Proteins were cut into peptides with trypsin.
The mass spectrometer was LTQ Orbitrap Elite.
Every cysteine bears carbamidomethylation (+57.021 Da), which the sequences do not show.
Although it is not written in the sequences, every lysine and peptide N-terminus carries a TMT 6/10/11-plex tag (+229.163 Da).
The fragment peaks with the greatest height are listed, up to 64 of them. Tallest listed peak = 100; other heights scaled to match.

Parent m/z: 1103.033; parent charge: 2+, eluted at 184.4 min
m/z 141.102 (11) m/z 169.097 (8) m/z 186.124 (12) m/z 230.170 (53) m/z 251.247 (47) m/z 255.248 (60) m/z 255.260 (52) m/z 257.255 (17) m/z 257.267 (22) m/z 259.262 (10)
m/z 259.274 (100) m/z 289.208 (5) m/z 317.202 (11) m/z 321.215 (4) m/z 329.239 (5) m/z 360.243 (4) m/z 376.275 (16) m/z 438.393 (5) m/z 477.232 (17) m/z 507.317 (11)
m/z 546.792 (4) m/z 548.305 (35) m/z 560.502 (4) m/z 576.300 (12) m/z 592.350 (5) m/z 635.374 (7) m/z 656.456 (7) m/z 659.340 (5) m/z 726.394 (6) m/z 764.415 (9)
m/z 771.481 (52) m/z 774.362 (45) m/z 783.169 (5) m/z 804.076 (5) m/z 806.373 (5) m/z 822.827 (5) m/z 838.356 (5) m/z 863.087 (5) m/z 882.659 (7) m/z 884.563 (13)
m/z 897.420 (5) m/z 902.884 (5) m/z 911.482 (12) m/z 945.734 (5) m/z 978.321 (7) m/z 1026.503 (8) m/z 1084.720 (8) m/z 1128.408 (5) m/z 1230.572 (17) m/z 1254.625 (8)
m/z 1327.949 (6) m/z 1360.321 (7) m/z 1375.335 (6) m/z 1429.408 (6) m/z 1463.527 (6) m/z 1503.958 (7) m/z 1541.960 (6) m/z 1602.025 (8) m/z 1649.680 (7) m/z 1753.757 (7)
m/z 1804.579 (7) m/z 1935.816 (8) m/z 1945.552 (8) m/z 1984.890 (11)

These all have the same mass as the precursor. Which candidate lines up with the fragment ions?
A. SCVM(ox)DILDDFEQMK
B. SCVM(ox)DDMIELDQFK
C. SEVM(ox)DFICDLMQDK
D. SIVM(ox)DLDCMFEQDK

Final answer: A, SCVM(ox)DILDDFEQMK. Looking at matched b and y ions, we get 11 for A, 5 for B, 2 for C and 3 for D.

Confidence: 99%
Matched peaks: 376.275 y1, 507.317 y2, 635.374 y3, 764.415 y4, 911.482 y5, 1026.503 y6, 1254.625 y8, 317.202 b1, 477.232 b2, 576.300 b3, 838.356 b5, 806.373 y11-H2O^2, 659.340 b4-CH4SO, 774.362 b5-CH4SO, 289.208 a1, 548.305 a3, 230.170 whole tag